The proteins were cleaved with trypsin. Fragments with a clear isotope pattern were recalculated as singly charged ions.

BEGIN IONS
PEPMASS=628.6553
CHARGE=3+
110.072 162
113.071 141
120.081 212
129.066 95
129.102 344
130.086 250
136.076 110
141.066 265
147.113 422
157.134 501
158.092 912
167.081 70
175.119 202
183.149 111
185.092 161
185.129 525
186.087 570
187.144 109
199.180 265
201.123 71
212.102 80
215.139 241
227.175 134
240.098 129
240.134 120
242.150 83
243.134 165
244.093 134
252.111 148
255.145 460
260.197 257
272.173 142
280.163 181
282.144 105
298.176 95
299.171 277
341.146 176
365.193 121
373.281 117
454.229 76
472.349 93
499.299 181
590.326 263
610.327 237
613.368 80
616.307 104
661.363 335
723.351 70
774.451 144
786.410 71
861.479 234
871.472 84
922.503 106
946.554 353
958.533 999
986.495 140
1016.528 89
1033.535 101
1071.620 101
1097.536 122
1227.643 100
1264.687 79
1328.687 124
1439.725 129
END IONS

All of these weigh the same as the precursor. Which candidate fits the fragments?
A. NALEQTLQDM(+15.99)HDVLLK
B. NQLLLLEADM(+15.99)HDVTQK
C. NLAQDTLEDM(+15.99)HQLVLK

A; NALEQTLQDM(+15.99)HDVLLK. Matched b and y ion counts: 11 for A, 1 for B and 4 for C.

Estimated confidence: very high
Fragment matches:
  110.07 imm H
  129.10 y1-H2O
  130.09 y1-NH3
  147.11 y1
  158.09 a2
  186.09 b2
  187.14 y3++
  260.20 y2
  282.14 b3-NH3
  299.17 b3
  373.28 y3
  472.35 y4
  871.47 y7
  922.50 y8-CH4SO
  986.50 y8
  1097.54 y9-NH3
  1227.64 y10
  1264.69 y11-CH4SO
  1328.69 y11
  1439.73 y12-NH3